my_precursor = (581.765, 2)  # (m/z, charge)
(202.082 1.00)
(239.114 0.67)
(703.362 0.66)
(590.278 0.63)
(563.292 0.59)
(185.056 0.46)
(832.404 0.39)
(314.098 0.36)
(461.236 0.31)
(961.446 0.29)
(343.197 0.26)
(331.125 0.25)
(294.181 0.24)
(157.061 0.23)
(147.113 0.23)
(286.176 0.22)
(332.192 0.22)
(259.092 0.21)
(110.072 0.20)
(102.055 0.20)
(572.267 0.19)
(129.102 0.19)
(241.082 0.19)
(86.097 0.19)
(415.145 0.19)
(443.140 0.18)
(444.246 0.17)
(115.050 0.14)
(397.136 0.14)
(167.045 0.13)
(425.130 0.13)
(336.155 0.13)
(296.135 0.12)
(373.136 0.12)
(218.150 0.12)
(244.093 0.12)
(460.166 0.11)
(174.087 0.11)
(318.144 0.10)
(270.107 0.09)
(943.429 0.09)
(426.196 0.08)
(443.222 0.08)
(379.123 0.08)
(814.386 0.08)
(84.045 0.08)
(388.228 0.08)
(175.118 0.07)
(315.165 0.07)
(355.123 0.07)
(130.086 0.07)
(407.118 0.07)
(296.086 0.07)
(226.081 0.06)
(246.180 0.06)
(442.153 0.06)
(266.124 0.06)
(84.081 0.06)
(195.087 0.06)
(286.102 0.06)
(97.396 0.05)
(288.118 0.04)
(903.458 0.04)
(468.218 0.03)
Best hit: SNEEIEENAK
ID confidence: 0.99
Mods: none; Theoretical neutral mass: 1161.5150 Da; Matched intensity: 62%; Bonds covered: 8 of 9; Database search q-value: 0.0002; Source protein: Uncharacterized protein (PLOB_00041984, A0ABN8PDR6); Taxon: Porites lobata; Measured neutral mass: 1161.515 Da
Marked peaks: 84.045 is immonium E-18, 84.081 is immonium K-17, 86.097 is immonium L/I, 102.055 is immonium E, 129.102 is y1-18, 130.086 is y1-17, 147.113 is y1, 174.087 is a2, 185.056 is b2-17, 202.082 is b2, 218.150 is y2, 226.081 is internal-NE-18, 241.082 is internal-EE-18, 244.093 is internal-NE, 259.092 is internal-EE, 314.098 is b3-17, 315.165 is y3-17, 331.125 is b3, 332.192 is y3, 355.123 is internal-NEE-18, 373.136 is internal-NEE, 442.153 is b4-18, 443.140 is b4-17, 443.222 is y4-18, 460.166 is b4, 461.236 is y4, 572.267 is y5-18, 590.278 is y5, 703.362 is y6, 814.386 is y7-18, 832.404 is y7, 943.429 is y8-18, 961.446 is y8

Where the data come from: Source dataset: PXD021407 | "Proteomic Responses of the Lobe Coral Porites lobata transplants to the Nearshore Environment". Species sampled: Porites lobata. Experimental condition: material: coral fragment; extract: host S9 post-mitochondrial protein fraction, tryptic digest. Digestion enzyme: trypsin. Fragmentation: HCD; instrument: Q Exactive.